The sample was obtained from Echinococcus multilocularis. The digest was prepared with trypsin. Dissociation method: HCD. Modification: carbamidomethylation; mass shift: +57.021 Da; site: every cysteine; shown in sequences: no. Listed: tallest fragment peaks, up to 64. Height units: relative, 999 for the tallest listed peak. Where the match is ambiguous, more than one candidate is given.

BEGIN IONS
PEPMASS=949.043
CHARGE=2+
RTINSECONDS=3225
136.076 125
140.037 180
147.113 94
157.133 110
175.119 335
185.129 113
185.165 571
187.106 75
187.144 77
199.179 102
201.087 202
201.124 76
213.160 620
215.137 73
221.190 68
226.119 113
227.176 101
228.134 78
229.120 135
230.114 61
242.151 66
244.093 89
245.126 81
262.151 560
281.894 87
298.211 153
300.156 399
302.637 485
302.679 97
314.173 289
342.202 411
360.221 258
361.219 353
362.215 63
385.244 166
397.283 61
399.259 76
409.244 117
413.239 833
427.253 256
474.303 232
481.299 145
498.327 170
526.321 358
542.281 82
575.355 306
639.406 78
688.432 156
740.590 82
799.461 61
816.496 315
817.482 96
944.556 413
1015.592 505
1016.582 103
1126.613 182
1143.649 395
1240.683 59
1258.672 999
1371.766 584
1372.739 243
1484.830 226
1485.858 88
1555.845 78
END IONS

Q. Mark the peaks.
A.
y11: 1258.672
b4: 413.239
b2: 213.160
y12: 1371.766
a2: 185.165
y2: 262.151
y9: 1015.592
y8: 944.556
b3: 342.202
internal VEA: 300.156
y10: 1143.649
b5: 526.321
y3: 361.219
y1: 175.119
y7: 816.496
y5: 575.355
internal EAL: 314.173
internal EALI: 427.253
y4: 474.303
y13: 1484.830
internal EA: 201.087
y10-NH3: 1126.613
a5: 498.327
a4: 385.244
y6: 688.432
internal ALI: 298.211
internal VE: 229.120
internal AL: 185.129
internal AL-CO: 157.133
internal LI-CO: 199.179
internal LI: 227.176
internal DQ: 244.093
y2-NH3: 245.126
b6: 639.406
internal LT-CO: 187.144
internal VE-CO: 201.124
internal VS: 187.106
internal LT: 215.137
internal QL: 242.151
y7-NH3: 799.461

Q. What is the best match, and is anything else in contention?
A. IVEALIDQAQQLTLVSR [confident, 99%]

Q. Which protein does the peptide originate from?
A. Ornithine aminotransferase (EmuJ_001032200, U6I0U1), residues 69 to 85.